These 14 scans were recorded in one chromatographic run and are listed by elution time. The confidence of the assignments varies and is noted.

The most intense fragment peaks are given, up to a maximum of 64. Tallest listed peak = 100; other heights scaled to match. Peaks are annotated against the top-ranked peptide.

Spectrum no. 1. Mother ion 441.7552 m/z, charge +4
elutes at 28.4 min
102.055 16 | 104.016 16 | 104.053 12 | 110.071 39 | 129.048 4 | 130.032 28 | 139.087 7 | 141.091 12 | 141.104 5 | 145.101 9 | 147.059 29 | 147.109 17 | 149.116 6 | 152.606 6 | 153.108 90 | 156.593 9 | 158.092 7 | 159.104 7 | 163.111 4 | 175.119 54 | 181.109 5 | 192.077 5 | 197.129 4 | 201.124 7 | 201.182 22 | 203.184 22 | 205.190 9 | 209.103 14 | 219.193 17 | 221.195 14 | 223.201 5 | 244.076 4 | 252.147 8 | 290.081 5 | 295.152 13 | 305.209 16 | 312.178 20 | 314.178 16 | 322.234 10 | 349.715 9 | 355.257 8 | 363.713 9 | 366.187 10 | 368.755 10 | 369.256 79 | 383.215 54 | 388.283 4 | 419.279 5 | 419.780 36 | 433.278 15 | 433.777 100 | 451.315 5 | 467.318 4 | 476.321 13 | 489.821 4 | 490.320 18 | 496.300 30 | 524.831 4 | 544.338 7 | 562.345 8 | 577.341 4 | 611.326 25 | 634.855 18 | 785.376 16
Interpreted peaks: 175.119 y1; 312.178 y2; 156.593 y2^2+; 383.215 y3; 496.300 y4; 611.326 y5; 785.376 y6; 369.256 b1^2+; 433.777 b2^2+; 490.320 b3^2+; 577.341 b4^2+; 634.855 b5^2+; 158.092 y1-NH3; 295.152 y2-NH3; 366.187 y3-NH3; 181.109 int. AH-CO; 209.103 int. AH; 290.081 int. C[Propionamide]D; 102.055 Imm-E; 110.071 Imm-H
Matches: {"[iTRAQ8plex]-K[iTRAQ8plex]ELC[Propionamide]DIAHR": "fairly confident"}
Chemical formula: C62[13C]14H130N22[15N]2O21S
Theoretical neutral mass: 1762.9973 Da
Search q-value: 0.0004
Source protein: Fructose-bisphosphate aldolase (ALDOA, A0A8C2S6R2)

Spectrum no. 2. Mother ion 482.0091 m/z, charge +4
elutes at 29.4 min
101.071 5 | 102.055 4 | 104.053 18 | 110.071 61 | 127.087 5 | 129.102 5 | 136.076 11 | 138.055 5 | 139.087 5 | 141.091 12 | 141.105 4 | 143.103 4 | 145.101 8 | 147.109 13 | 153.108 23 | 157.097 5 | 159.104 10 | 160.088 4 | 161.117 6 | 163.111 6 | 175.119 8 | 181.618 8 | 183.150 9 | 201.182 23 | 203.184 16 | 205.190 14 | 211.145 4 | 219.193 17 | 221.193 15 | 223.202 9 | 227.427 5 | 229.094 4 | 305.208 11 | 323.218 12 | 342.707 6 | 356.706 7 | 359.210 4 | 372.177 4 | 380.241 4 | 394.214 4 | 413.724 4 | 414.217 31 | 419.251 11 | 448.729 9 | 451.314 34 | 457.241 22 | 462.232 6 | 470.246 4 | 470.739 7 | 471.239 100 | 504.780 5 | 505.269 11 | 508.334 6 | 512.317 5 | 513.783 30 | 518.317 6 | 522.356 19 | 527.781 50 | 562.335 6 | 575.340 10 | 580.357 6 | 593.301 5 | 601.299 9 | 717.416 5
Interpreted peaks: 451.314 y1; 522.356 y2; 419.251 b1; 518.317 b2; 575.340 b3; 356.706 b4^2+; 414.217 b5^2+; 471.239 b6^2+; 527.781 b7^2+; 593.301 b8^2+; 462.232 b6-H2O^2+; 129.102 int. VG-CO; 157.097 int. VG; 104.053 Imm-M; 110.071 Imm-H
Matches: {"[iTRAQ8plex]-NVGHN[Deamidated]NLMAM[Oxidation]AK[iTRAQ8plex]": "tentative", "[iTRAQ8plex]-NVGHN[Deamidated]NLM[Oxidation]AMAK[iTRAQ8plex]": "doubtful", "[iTRAQ8plex]-NVGHNN[Deamidated]LM[Oxidation]AMAK[iTRAQ8plex]": "doubtful"}
Source protein: Uncharacterized protein (LOC102189753, A0A452FKE5)

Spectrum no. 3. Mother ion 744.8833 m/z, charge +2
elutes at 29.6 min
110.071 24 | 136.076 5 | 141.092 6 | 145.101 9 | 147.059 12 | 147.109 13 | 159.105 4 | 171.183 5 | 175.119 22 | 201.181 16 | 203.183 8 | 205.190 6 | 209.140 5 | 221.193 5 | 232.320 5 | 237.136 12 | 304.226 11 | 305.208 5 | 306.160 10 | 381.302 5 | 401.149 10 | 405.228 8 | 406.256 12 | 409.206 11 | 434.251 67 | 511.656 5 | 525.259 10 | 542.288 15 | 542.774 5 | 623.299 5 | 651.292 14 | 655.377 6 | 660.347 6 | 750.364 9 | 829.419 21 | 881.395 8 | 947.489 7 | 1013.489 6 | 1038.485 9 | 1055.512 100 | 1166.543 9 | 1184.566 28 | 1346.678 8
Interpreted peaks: 175.119 y1; 306.160 y2; 405.228 y3; 542.288 y4; 655.377 y5; 829.419 y6; 1055.512 y8; 434.251 b1; 660.347 b3; 947.489 b5; 542.774 b6^2+; 525.259 y4-NH3; 1038.485 y8-NH3; 406.256 a1; 209.140 int. HV-CO; 237.136 int. HV; 401.149 int. PEC[Propionamide]; 651.292 int. PEC[Propionamide]IH; 750.364 int. PEC[Propionamide]IHV; 110.071 Imm-H
Matches: {"[iTRAQ8plex]-EPEC[Propionamide]IHVMR": "fairly confident"}
Chemical formula: C56[13C]7H105N18[15N]O18S2
Theoretical neutral mass: 1487.7532 Da
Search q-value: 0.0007

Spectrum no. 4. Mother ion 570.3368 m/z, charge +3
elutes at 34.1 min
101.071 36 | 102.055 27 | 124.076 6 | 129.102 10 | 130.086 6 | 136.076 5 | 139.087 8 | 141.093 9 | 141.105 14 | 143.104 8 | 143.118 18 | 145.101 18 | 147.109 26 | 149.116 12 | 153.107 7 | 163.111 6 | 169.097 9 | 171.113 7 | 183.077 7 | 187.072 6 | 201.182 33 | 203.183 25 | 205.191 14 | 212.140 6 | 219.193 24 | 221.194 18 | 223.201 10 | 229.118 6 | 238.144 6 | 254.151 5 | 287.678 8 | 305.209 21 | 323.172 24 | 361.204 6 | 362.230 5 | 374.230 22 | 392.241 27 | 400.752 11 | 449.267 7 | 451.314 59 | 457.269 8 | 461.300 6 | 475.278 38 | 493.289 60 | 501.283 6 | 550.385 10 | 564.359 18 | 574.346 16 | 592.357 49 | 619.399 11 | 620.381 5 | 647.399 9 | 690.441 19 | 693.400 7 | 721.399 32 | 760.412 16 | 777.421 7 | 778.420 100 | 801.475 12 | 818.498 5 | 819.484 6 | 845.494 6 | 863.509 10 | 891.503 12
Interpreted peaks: 451.314 y1; 550.385 y2; 619.399 y3; 690.441 y4; 818.498 y5; 392.241 b1; 493.289 b2; 592.357 b3; 721.399 b4; 778.420 b5; 891.503 b6; 801.475 y5-NH3; 400.752 y5-H2O^2+; 475.278 b2-H2O; 574.346 b3-H2O; 760.412 b5-H2O; 564.359 a3; 693.400 a4; 863.509 a6; 143.118 int. GI-CO; 169.097 int. S[Dehydrated]V; 171.113 int. GI; 187.072 int. EG; 229.118 int. VE; 101.071 Imm-Q; 102.055 Imm-E; 305.209 cleaved tag
Matches: {"[iTRAQ8plex]-STVEGIQAS[Dehydrated]VK[iTRAQ8plex]": "fairly confident"}
Chemical formula: C61[13C]14H129N19[15N]2O23
Theoretical neutral mass: 1707.9981 Da
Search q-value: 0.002
Source protein: Vinculin (VCL, A0A452DLF4)

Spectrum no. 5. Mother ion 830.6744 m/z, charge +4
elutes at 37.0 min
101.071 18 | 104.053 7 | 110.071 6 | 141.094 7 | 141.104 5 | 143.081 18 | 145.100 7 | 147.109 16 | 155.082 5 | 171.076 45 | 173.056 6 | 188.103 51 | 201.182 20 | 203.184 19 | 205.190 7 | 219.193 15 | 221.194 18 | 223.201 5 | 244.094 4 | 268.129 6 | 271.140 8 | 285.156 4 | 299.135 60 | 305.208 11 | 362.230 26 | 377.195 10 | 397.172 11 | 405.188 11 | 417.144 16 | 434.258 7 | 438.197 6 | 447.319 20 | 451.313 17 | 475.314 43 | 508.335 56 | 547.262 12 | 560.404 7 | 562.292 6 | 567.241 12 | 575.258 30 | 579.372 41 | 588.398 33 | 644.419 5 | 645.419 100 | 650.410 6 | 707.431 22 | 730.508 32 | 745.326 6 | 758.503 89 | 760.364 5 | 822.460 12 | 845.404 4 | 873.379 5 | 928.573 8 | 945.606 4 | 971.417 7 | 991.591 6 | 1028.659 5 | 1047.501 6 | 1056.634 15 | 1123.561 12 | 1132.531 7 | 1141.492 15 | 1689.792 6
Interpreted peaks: 451.313 y1; 508.335 y2; 579.372 y3; 650.410 y4; 707.431 y5; 822.460 y6; 1123.561 y9; 562.292 y9^2+; 760.364 y13^2+; 1689.792 y15; 845.404 y15^2+; 1047.501 y19^2+; 1132.531 y21^2+; 362.230 b1; 475.314 b2; 588.398 b3; 645.419 b4; 758.503 b5; 928.573 b7; 1056.634 b8; 447.319 a2; 560.404 a3; 730.508 a5; 143.081 int. AA; 155.082 int. GP; 171.076 int. P[Oxidation]G; 173.056 int. DG; 244.094 int. DGA; 268.129 int. P[Oxidation]GP; 299.135 int. P[Oxidation]GQ; 397.172 int. P[Oxidation]PGE; 405.188 int. PP[Oxidation]GH; 417.144 int. P[Oxidation]GMD; 438.197 int. P[Oxidation]GPP[Oxidation]G; 567.241 int. P[Oxidation]GP[Oxidation]PGE; 575.258 int. P[Oxidation]GPP[Oxidation]GH; 101.071 Imm-Q; 104.053 Imm-M; 110.071 Imm-H; 305.208 cleaved tag
Matches: {"[iTRAQ8plex]-GLLGLP[Oxidation]GQP[Oxidation]GPP[Oxidation]GHP[Oxidation]GP[Oxidation]PGEP[Oxidation]GMDGAAGK[iTRAQ8plex]": "doubtful", "[iTRAQ8plex]-GLLGLP[Oxidation]GQP[Oxidation]GP[Oxidation]PGHP[Oxidation]GPP[Oxidation]GEP[Oxidation]GMDGAAGK[iTRAQ8plex]": "doubtful"}

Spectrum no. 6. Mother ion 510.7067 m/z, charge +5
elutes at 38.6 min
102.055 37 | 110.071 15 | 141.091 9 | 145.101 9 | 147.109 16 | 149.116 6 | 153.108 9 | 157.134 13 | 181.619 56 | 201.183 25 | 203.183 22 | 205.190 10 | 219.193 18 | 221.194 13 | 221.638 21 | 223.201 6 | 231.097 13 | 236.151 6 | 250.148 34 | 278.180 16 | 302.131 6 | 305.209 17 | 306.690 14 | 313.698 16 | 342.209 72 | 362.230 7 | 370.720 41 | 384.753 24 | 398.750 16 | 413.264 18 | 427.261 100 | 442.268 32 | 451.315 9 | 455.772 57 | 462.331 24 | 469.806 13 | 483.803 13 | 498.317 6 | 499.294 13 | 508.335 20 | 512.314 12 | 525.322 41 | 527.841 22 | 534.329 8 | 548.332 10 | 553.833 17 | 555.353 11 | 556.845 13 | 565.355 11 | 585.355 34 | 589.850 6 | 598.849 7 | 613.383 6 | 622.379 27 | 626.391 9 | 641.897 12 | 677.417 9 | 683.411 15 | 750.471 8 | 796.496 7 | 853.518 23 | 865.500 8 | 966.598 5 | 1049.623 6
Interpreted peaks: 451.315 y1; 565.355 y2; 585.355 y4^2+; 641.897 y5^2+; 677.417 y6^2+; 442.268 b1; 221.638 b1^2+; 555.353 b2; 278.180 b2^2+; 626.391 b3; 313.698 b3^2+; 683.411 b4; 342.209 b4^2+; 796.496 b5; 398.750 b5^2+; 853.518 b6; 427.261 b6^2+; 966.598 b7; 483.803 b7^2+; 534.329 b8^2+; 598.849 b9^2+; 548.332 y2-NH3; 525.322 b8-H2O^2+; 231.097 int. TE; 302.131 int. TEA; 102.055 Imm-E; 110.071 Imm-H; 305.209 cleaved tag
Matches: {"[iTRAQ8plex]-HLAGLGLTEAID[Carbamidomethyl]K[iTRAQ8plex]NK[iTRAQ8plex]": "tentative"}

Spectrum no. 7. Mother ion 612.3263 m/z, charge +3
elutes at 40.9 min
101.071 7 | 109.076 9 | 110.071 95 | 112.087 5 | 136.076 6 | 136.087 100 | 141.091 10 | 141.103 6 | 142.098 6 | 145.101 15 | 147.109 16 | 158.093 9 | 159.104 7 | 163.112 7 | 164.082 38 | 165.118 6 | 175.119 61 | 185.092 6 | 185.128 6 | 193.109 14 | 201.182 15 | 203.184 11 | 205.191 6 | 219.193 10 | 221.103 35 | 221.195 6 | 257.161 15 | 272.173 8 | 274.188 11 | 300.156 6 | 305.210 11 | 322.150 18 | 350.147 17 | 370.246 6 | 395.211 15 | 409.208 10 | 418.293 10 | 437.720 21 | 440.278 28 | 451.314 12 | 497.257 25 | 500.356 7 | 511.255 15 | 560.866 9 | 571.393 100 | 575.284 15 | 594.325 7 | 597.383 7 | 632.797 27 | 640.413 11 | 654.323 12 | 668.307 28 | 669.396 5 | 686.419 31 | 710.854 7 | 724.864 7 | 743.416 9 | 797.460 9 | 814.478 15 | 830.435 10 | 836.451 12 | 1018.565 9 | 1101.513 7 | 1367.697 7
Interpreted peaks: 175.119 y1; 274.188 y2; 571.393 y5; 632.797 b9^2+; 158.093 y1-NH3; 257.161 y2-NH3; 640.413 y6-H2O; 101.071 Imm-Q; 112.087 Imm-R-NH3
Matches: {"[iTRAQ8plex]-GN[Deamidated]QPDGRM[Oxidation]SVVVVR": "doubtful"}

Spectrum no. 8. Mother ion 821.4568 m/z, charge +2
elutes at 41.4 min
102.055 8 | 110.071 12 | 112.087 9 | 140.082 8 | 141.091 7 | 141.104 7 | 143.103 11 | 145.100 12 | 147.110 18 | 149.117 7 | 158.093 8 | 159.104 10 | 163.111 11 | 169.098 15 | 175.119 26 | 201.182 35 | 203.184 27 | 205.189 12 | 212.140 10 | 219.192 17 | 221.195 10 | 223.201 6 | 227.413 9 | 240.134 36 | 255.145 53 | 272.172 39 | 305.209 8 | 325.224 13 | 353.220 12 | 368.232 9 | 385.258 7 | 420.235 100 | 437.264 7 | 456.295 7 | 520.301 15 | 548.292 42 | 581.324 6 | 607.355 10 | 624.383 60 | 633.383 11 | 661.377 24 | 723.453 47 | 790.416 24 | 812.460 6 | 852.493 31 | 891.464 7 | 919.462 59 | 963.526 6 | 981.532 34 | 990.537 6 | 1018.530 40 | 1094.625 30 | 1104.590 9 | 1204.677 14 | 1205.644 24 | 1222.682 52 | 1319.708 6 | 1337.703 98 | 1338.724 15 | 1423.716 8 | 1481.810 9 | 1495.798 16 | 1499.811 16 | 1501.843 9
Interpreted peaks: 175.119 y1; 272.172 y2; 385.258 y3; 456.295 y4; 624.383 y6; 723.453 y7; 852.493 y8; 981.532 y9; 1094.625 y10; 1222.682 y11; 420.235 b1; 548.292 b2; 661.377 b3; 790.416 b4; 919.462 b5; 1018.530 b6; 158.093 y1-NH3; 255.145 y2-NH3; 368.232 y3-NH3; 607.355 y6-NH3; 963.526 y9-H2O; 1204.677 y11-H2O; 1205.644 y11-NH3; 520.301 a2; 633.383 a3; 990.537 a6; 812.460 p-H2O^2+; 141.104 int. PA-CO; 169.098 int. PA; 240.134 int. PAA; 353.220 int. PAAL; 102.055 Imm-E; 112.087 Imm-R-NH3
Matches: {"[iTRAQ8plex]-N[Deamidated]QLEEVPAALPR": "confident"}
Chemical formula: C65[13C]7H120N19[15N]O23
Theoretical neutral mass: 1640.9040 Da
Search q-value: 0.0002
Source protein: Proline and arginine rich end leucine rich repeat protein (PRELP, A0A8C2R371)

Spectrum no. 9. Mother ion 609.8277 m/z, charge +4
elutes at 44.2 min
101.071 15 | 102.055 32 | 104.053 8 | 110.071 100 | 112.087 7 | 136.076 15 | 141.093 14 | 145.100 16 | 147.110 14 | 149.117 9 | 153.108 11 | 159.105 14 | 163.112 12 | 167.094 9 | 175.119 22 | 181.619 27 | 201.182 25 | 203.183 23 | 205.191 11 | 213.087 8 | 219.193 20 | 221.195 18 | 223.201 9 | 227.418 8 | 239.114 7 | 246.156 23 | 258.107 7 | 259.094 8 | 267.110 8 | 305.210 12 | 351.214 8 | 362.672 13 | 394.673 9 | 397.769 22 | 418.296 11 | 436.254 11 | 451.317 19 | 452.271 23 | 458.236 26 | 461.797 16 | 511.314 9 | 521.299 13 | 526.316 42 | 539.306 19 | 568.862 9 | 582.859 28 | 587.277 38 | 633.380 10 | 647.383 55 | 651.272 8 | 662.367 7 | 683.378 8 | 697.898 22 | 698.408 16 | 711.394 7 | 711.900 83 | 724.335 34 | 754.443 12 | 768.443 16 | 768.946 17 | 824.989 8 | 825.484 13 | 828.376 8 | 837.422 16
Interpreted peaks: 175.119 y1; 246.156 y2; 651.272 y5; 394.673 y6^2+; 526.316 b3^2+; 582.859 b4^2+; 647.383 b5^2+; 711.900 b6^2+; 768.443 b7^2+; 824.989 b8^2+; 458.236 y4-CH4SO; 587.277 y5-CH4SO; 724.335 y6-CH4SO; 362.672 y6-CH4SO^2+; 837.422 y7-CH4SO; 101.071 Imm-Q; 102.055 Imm-E; 104.053 Imm-M; 110.071 Imm-H; 112.087 Imm-R-NH3; 305.210 cleaved tag; 768.946 b7^2+ 13C; 825.484 b8^2+ 13C
Matches: {"[iTRAQ8plex]-K[iTRAQ8plex]QE[Carbamidomethyl]LEEILHEM[Oxidation]EAR": "tentative"}

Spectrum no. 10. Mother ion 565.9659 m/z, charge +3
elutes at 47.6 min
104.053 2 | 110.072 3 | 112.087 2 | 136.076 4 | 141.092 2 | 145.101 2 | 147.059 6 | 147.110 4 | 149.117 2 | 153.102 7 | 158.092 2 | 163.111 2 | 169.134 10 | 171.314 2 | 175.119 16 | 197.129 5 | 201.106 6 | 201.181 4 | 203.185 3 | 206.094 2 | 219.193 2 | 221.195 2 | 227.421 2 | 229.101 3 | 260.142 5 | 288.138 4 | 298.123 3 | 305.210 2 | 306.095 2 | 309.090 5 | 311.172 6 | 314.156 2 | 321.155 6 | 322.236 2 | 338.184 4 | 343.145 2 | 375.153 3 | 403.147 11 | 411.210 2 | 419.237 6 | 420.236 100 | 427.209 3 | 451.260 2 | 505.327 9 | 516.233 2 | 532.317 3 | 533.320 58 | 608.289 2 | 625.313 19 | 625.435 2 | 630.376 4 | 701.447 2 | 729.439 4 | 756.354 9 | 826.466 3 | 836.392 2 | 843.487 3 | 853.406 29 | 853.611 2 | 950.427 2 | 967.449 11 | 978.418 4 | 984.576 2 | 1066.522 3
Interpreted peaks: 175.119 y1; 338.184 y2; 451.260 y3; 625.313 y4; 756.354 y5; 853.406 y6; 427.209 y6^2+; 967.449 y7; 1066.522 y8; 420.236 b1; 533.320 b2; 630.376 b3; 729.439 b4; 843.487 b5; 158.092 y1-NH3; 321.155 y2-NH3; 608.289 y4-NH3; 836.392 y6-NH3; 950.427 y7-NH3; 826.466 b5-NH3; 505.327 a2; 701.447 a4; 169.134 int. PV-CO; 197.129 int. PV; 201.106 int. PM-CO; 229.101 int. PM; 260.142 int. C[Propionamide]I-CO; 288.138 int. C[Propionamide]I; 306.095 int. MC[Propionamide]; 311.172 int. PVN; 343.145 int. NPM; 403.147 int. PMC[Propionamide]; 516.233 int. PMC[Propionamide]I; 104.053 Imm-M; 112.087 Imm-R-NH3; 136.076 Imm-Y; 305.210 cleaved tag
Matches: {"[iTRAQ8plex]-DIPVNPMC[Propionamide]IYR": "fairly confident"}
Chemical formula: C68[13C]7H122N19[15N]O20S2
Theoretical neutral mass: 1694.8791 Da
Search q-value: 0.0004

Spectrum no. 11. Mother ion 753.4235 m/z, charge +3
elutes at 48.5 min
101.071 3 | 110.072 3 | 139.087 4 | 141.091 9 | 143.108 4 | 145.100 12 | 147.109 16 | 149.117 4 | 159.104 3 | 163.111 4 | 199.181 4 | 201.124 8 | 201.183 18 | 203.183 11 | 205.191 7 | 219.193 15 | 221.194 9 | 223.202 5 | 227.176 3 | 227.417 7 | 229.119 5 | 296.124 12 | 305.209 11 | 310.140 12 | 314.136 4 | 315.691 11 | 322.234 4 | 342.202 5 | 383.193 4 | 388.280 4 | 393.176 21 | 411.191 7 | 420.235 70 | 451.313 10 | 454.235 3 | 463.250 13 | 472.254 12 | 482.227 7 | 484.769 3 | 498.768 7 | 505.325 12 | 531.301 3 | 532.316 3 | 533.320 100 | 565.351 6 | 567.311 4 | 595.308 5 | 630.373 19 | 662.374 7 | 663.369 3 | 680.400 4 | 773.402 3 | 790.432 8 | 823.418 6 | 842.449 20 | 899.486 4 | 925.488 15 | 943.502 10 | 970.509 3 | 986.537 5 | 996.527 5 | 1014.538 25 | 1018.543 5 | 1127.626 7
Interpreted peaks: 451.313 y1; 565.351 y2; 662.374 y3; 790.432 y4; 1018.543 y6; 420.235 b1; 533.320 b2; 630.373 b3; 842.449 b5; 943.502 b6; 1014.538 b7; 1127.626 b8; 773.402 y4-NH3; 925.488 b6-H2O; 996.527 b7-H2O; 505.325 a2; 986.537 a7; 199.181 int. LL-CO; 201.124 int. LD-CO; 227.176 int. LL; 229.119 int. LD; 296.124 int. PDT-H2O; 310.140 int. PPD; 314.136 int. PDT; 342.202 int. LLD; 595.308 int. PPDTAL; 101.071 Imm-Q; 305.209 cleaved tag
Matches: {"[iTRAQ8plex]-DLPPDTALLDLQN[Ammonia-loss]NK[iTRAQ8plex]": "tentative", "[iTRAQ8plex]-DLPPDTALLDLQ[Ammonia-loss]NNK[iTRAQ8plex]": "doubtful", "[iTRAQ8plex]-DLPPDTALLDLQNN[Ammonia-loss]K[iTRAQ8plex]": "doubtful"}

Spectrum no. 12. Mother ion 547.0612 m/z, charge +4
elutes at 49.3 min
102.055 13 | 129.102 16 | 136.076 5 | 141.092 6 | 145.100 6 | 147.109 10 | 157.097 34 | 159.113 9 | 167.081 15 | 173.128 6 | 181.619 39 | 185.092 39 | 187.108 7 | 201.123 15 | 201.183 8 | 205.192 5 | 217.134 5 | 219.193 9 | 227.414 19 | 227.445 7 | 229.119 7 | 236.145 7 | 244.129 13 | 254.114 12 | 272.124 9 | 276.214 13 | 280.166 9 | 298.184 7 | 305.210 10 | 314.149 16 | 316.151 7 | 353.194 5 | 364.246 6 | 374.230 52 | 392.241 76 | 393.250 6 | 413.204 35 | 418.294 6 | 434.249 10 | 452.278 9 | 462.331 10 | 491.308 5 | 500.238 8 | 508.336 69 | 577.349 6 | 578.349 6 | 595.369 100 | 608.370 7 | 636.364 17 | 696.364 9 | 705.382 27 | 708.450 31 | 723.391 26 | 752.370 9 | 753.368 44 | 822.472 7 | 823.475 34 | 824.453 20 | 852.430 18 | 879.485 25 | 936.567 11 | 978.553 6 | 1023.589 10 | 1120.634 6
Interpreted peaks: no ion series assigned
Matches: none found

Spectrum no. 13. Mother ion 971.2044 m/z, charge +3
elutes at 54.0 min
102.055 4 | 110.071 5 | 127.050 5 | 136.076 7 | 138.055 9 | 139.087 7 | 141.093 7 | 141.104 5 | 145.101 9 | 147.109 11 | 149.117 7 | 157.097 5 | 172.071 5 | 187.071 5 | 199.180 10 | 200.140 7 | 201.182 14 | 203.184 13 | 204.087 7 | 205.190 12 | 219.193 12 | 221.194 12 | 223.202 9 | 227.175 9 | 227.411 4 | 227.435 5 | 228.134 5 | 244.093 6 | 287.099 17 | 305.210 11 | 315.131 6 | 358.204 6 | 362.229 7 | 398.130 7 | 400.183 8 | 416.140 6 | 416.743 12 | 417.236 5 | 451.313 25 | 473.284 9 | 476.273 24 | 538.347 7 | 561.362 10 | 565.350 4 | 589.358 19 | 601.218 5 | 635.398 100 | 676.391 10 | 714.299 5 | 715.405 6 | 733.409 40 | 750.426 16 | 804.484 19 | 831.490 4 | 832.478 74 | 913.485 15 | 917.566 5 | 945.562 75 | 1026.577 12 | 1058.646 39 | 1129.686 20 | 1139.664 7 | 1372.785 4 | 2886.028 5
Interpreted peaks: 451.313 y1; 538.347 y2; 635.398 y3; 750.426 y4; 913.485 y5; 1026.577 y6; 1139.664 y7; 362.229 b1; 476.273 b2; 589.358 b3; 676.391 b4; 733.409 b5; 832.478 b6; 945.562 b7; 1058.646 b8; 1129.686 b9; 1372.785 b12; 715.405 b5-H2O; 561.362 a3; 804.484 a6; 917.566 a7; 157.097 int. GV; 172.071 int. GN; 187.071 int. GE; 199.180 int. LI-CO; 200.140 int. NI-CO; 227.175 int. LI; 228.134 int. NI; 244.093 int. GGE; 287.099 int. N[Deamidated]GN; 315.131 int. AGGE; 400.183 int. N[Deamidated]GNI; 416.140 int. EN[Deamidated]GN; 102.055 Imm-E; 136.076 Imm-Y; 305.210 cleaved tag
Matches: {"[iTRAQ8plex]-GNISGVLIAGGEN[Deamidated]GNIILYDPSK[iTRAQ8plex] isolated at M+1": "leaning", "[iTRAQ8plex]-GNISGVLIAGGENGN[Deamidated]IILYDPSK[iTRAQ8plex] isolated at M+1": "doubtful"}

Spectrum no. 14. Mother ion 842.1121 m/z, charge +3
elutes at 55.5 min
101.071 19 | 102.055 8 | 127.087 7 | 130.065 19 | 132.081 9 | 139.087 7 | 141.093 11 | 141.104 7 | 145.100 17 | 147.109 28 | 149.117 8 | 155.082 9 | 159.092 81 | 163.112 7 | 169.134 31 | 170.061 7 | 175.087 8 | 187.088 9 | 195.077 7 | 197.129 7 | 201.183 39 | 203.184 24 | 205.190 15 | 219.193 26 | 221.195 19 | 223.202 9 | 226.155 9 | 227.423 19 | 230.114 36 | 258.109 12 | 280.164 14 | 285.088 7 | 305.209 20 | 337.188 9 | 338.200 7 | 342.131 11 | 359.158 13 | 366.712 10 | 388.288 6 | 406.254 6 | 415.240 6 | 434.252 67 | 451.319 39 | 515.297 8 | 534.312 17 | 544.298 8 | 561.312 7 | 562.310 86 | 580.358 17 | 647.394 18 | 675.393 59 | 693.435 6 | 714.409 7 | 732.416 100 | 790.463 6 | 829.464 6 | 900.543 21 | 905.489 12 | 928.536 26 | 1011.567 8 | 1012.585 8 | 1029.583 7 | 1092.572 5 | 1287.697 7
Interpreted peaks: 451.319 y1; 580.358 y2; 693.435 y3; 790.463 y4; 905.489 y5; 434.252 b1; 562.310 b2; 675.393 b3; 732.416 b4; 829.464 b5; 928.536 b6; 1029.583 b7; 544.298 b2-H2O; 714.409 b4-H2O; 1011.567 b7-H2O; 406.254 a1; 534.312 a2; 647.394 a3; 900.543 a6; 127.087 int. GP-CO; 155.082 int. GP; 169.134 int. PV-CO; 197.129 int. PV; 230.114 int. TQ; 258.109 int. QE; 101.071 Imm-Q; 102.055 Imm-E; 159.092 Imm-W; 305.209 cleaved tag
Matches: {"[iTRAQ8plex]-EQLGPVTQEFWDN[Ammonia-loss]LEK[iTRAQ8plex]": "leaning"}

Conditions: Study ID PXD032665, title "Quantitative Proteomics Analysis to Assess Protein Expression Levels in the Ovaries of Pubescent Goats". The sample originates from Capra hircus. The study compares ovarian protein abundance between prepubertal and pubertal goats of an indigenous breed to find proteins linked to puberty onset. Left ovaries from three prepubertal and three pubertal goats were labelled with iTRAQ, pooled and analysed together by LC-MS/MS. Digestion of the proteins employed trypsin. MS used: Q Exactive HF.